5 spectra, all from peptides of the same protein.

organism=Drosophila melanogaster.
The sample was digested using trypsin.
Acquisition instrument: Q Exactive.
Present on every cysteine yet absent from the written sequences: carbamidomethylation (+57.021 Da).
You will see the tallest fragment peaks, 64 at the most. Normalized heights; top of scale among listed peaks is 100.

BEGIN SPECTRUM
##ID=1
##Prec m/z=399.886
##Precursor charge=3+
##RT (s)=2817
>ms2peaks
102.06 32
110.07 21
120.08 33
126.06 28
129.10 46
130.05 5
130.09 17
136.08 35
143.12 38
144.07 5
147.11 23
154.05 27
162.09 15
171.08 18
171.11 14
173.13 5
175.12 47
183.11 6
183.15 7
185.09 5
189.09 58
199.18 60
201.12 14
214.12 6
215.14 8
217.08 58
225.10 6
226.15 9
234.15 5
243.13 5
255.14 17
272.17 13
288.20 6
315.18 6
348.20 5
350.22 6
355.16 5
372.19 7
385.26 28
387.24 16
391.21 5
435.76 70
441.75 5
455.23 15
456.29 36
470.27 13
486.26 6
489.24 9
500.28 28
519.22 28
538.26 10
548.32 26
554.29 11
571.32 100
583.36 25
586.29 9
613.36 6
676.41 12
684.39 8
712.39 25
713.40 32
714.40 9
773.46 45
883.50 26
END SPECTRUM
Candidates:
- SEVGLELSHVK (confidence 99%)
Ions assigned:
mz,ion
102.06,immonium E
110.07,immonium H
129.10,y1-H2O
130.09,y1-NH3
147.11,y1
189.09,a2
217.08,b2
348.20,y6-NH3++
355.16,b4-H2O
441.75,y8++
470.27,y4
486.26,b5
583.36,y5
712.39,y6

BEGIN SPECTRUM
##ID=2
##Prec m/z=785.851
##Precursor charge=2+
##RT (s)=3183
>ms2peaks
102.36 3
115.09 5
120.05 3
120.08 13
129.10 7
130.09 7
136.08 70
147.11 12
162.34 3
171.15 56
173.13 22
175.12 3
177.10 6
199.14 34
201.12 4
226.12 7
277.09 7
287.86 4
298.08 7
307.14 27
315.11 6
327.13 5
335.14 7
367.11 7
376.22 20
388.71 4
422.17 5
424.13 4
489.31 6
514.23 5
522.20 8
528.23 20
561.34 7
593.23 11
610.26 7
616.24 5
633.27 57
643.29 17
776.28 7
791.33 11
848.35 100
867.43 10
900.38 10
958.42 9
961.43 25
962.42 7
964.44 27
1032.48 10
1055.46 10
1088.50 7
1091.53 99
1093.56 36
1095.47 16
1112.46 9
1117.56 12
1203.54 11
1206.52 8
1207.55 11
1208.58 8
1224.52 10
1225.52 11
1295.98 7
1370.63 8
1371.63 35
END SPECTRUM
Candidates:
- GFYGNALGGTPNDCK (confidence 99%)
Ions assigned:
mz,ion
120.08,immonium F
129.10,y1-H2O
130.09,y1-NH3
136.08,immonium Y
147.11,y1
177.10,a2
307.14,y2
327.13,int PND
335.14,int YGN
422.17,y3
522.20,b5-NH3
593.23,b6-NH3
610.26,b6
616.24,y5-NH3
633.27,y5
791.33,y7
848.35,y8
961.43,y9
1032.48,y10
1203.54,y12

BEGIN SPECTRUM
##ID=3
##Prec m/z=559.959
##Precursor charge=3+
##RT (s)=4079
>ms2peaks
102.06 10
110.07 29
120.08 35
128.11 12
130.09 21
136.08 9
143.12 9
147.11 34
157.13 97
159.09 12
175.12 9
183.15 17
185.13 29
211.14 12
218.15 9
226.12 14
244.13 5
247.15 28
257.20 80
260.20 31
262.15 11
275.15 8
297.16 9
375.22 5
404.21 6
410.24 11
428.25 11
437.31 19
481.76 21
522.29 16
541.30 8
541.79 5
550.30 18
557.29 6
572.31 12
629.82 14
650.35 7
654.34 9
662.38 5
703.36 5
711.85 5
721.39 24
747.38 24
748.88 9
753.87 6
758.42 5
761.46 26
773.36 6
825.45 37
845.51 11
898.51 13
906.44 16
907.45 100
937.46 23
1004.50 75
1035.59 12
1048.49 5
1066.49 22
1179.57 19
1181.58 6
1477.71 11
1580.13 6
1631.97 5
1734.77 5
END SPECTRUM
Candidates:
- ALADKLESEAQFDLK (confidence 99%)
Ions assigned:
mz,ion
102.06,immonium E
120.08,immonium F
130.09,y1-NH3
147.11,y1
157.13,a2
185.13,b2
260.20,y2
375.22,y3
428.25,int LADK
522.29,y4
650.35,y5
654.34,y11++
703.36,y12-NH3++
711.85,y12++
721.39,y6
747.38,y13++
937.46,y8
1048.49,y9-H2O
1066.49,y9
1179.57,y10

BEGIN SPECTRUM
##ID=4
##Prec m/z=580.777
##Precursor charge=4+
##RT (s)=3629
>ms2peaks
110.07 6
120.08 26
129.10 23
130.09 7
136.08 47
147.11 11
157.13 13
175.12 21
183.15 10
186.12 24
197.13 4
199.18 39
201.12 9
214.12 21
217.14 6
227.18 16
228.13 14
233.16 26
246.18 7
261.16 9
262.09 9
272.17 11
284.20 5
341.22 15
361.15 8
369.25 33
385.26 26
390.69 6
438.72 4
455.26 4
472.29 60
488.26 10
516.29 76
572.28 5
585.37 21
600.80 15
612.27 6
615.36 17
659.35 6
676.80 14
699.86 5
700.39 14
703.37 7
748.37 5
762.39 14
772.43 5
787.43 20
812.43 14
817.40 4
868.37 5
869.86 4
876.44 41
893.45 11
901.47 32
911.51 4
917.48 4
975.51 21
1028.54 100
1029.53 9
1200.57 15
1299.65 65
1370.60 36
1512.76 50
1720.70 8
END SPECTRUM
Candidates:
- KGEGEAHALCTSEYSDISPLR (confidence 99%)
Ions assigned:
mz,ion
110.07,immonium H
136.08,immonium Y
175.12,y1
186.12,b2
228.13,y4-NH3++
385.26,y3
390.69,b8++
455.26,y4-NH3
472.29,y4
585.37,y5
612.27,b12-H2O++
676.80,b13-H2O++
787.43,y7
868.37,b16++
893.45,b9
1370.60,b13
Another precursor seems to contribute: ILNVVGDPIDDRGEVK, 3+, precursor 580.32. Ions: y1 147.11, b2 227.18, y2 246.18, b3 341.22, y6 703.37, y9 1028.54, y12 1299.65, y14 1512.76

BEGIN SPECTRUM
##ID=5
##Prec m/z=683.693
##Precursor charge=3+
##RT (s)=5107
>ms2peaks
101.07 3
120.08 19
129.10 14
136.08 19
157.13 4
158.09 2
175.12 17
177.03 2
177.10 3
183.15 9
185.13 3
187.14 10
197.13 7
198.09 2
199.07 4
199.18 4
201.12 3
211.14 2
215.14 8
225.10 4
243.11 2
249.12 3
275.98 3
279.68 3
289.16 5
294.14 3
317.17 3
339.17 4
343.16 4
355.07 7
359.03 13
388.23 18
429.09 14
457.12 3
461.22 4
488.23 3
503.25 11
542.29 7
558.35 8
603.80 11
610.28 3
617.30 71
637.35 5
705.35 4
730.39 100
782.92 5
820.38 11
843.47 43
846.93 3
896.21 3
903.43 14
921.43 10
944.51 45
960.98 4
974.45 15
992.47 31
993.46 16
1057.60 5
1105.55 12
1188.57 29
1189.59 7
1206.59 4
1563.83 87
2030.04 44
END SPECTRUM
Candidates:
- KANEVYDTALTLLNDVNR (confidence 99%)
Ions assigned:
mz,ion
136.08,immonium Y
157.13,int AL-CO
158.09,y1-NH3
175.12,y1
185.13,int AL
187.14,int LT-CO
197.13,int LT-H2O
215.14,int LT
289.16,y2
343.16,int NEV
388.23,y3
461.22,b8++
488.23,b9-NH3++
503.25,y4
542.29,b5
603.80,b11++
617.30,y5
705.35,b6
730.39,y6
820.38,b7
843.47,y7
903.43,b8-H2O
921.43,b8
944.51,y8
960.98,y17++
974.45,b9-H2O
992.47,b9
1057.60,y9
1105.55,b10
1188.57,b11-H2O
1189.59,b11-NH3
1206.59,b11

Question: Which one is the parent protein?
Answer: Laminin subunit gamma-1 (LanB2, P15215).